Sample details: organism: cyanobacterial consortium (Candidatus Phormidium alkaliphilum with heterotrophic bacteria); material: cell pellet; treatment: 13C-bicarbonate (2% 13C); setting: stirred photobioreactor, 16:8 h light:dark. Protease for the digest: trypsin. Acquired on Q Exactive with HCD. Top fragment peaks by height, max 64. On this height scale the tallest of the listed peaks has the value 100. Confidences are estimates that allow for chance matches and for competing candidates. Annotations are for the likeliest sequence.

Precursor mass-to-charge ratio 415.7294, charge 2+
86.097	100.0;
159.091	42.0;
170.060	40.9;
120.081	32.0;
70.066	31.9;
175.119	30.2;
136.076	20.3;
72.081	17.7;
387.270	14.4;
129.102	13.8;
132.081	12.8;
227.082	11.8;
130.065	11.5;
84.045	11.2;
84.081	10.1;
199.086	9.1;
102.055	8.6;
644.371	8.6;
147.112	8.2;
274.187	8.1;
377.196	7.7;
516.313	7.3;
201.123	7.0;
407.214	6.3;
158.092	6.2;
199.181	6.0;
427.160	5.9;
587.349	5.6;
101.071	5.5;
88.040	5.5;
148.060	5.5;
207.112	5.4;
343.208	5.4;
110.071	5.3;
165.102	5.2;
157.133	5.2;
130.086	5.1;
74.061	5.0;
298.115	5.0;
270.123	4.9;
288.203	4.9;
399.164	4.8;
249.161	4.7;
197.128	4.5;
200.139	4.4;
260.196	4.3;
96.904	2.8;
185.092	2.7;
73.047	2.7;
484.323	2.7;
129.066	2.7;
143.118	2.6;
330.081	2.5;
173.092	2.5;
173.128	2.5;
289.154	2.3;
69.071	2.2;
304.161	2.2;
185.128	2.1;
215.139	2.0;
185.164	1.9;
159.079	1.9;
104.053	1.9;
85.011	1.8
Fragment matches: 72.081 (V immonium) | 84.045 (E-H2O immonium) | 86.097 (L/I immonium) | 102.055 (E immonium) | 158.092 (y1-NH3) | 159.091 (W immonium) | 175.119 (y1) | 274.187 (y2) | 387.270 (y3) | 407.214 (p-NH3²⁺) | 516.313 (y4) | 587.349 (y5) | 644.371 (y6)
Sequence: WGAELVR, 99%
Molecular formula: C38H59N11O10
Monoisotopic mass: 829.4446 Da
Share of listed intensity explained: 42%
Bond coverage: 6 of 6
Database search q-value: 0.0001
Observed mass: 829.444 Da